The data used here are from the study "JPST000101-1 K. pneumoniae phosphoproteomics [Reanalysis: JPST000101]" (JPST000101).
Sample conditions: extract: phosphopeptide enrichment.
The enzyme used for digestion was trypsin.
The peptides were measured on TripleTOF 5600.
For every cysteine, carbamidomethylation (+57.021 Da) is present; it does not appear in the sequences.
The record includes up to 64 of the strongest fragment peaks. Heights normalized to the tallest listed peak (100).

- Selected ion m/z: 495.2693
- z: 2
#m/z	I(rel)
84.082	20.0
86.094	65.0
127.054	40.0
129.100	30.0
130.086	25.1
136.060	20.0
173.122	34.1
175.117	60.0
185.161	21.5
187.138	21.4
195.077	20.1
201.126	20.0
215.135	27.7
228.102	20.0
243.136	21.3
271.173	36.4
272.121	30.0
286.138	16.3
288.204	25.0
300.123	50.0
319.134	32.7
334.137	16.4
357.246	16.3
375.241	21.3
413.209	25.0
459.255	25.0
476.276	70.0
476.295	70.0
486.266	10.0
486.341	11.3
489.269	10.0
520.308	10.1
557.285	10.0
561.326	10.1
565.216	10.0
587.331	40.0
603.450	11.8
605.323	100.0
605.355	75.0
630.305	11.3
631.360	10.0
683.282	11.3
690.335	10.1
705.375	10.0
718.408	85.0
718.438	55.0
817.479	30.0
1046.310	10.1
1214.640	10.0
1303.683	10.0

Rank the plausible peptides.
GDVLETSIR
Confidence: high

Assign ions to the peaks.
86.094 → Imm-L/I
175.117 → y1
271.173 → y2-NH3
272.121 → b3
288.204 → y2
375.241 → y3
459.255 → y4-NH3
476.276 → y4
486.266 → parent-H2O 2+
605.323 → y5
718.408 → y6
817.479 → y7